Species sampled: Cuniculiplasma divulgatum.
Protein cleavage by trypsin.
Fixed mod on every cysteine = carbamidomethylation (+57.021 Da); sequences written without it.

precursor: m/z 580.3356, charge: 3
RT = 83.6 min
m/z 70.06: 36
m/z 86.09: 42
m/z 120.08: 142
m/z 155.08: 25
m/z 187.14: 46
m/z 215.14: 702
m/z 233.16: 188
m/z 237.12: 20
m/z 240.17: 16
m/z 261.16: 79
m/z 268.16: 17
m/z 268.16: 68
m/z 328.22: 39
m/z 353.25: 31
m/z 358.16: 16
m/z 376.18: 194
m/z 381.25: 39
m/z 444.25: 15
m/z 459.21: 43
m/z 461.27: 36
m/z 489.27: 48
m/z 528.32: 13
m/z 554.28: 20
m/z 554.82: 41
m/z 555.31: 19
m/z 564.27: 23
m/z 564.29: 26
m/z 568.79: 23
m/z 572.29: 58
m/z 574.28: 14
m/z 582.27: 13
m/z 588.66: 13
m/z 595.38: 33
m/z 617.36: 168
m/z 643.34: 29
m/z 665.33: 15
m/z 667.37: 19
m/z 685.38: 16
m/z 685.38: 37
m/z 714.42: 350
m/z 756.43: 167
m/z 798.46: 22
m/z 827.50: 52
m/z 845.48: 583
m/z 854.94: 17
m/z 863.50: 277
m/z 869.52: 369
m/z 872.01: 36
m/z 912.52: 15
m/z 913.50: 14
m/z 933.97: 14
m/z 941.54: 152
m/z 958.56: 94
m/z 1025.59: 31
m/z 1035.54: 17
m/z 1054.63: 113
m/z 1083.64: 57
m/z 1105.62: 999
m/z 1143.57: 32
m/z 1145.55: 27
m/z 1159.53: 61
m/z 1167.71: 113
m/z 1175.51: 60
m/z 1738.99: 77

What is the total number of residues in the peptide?
15 amino acid residues.

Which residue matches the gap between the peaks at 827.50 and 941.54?
Delta = 114.04; match: asparagine (N) (residue mass 114.04).

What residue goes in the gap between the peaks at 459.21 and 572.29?
The gap amounts to 113.08; the matching residue is leucine or isoleucine (L/I) at residue mass 113.08.

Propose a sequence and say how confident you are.
1. TIDEILLNLPSEIIR [confident]

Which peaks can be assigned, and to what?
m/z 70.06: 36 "?"
m/z 86.09: 42 "?"
m/z 120.08: 142 "?"
m/z 155.08: 25 "?"
m/z 187.14: 46 "?"
m/z 215.14: 702 "?"
m/z 233.16: 188 "?"
m/z 237.12: 20 "?"
m/z 240.17: 16 "?"
m/z 261.16: 79 "?"
m/z 268.16: 17 "?"
m/z 268.16: 68 "?"
m/z 328.22: 39 "?"
m/z 353.25: 31 "?"
m/z 358.16: 16 "?"
m/z 376.18: 194 "?"
m/z 381.25: 39 "?"
m/z 444.25: 15 "?"
m/z 459.21: 43 "b4"
m/z 461.27: 36 "?"
m/z 489.27: 48 "?"
m/z 528.32: 13 "?"
m/z 554.28: 20 "b5-H2O"
m/z 554.82: 41 "?"
m/z 555.31: 19 "?"
m/z 564.27: 23 "?"
m/z 564.29: 26 "?"
m/z 568.79: 23 "?"
m/z 572.29: 58 "b5"
m/z 574.28: 14 "?"
m/z 582.27: 13 "?"
m/z 588.66: 13 "?"
m/z 595.38: 33 "?"
m/z 617.36: 168 "y5"
m/z 643.34: 29 "?"
m/z 665.33: 15 "?"
m/z 667.37: 19 "b6-H2O"
m/z 685.38: 16 "b6"
m/z 685.38: 37 "?"
m/z 714.42: 350 "y6"
m/z 756.43: 167 "?"
m/z 798.46: 22 "b7"
m/z 827.50: 52 "y7"
m/z 845.48: 583 "?"
m/z 854.94: 17 "?"
m/z 863.50: 277 "?"
m/z 869.52: 369 "?"
m/z 872.01: 36 "?"
m/z 912.52: 15 "?"
m/z 913.50: 14 "?"
m/z 933.97: 14 "?"
m/z 941.54: 152 "y8"
m/z 958.56: 94 "?"
m/z 1025.59: 31 "b9"
m/z 1035.54: 17 "?"
m/z 1054.63: 113 "y9"
m/z 1083.64: 57 "?"
m/z 1105.62: 999 "b10-NH3"
m/z 1143.57: 32 "?"
m/z 1145.55: 27 "?"
m/z 1159.53: 61 "?"
m/z 1167.71: 113 "y10"
m/z 1175.51: 60 "?"
m/z 1738.99: 77 "p"

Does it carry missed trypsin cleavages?
Zero.

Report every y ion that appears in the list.
y5, y6, y7, y8, y9 and y10.

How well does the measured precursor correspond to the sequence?
theoretical_mz=580.3365; error=-1.5 ppm.

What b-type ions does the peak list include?
b4, b5, b6, b7 and b9.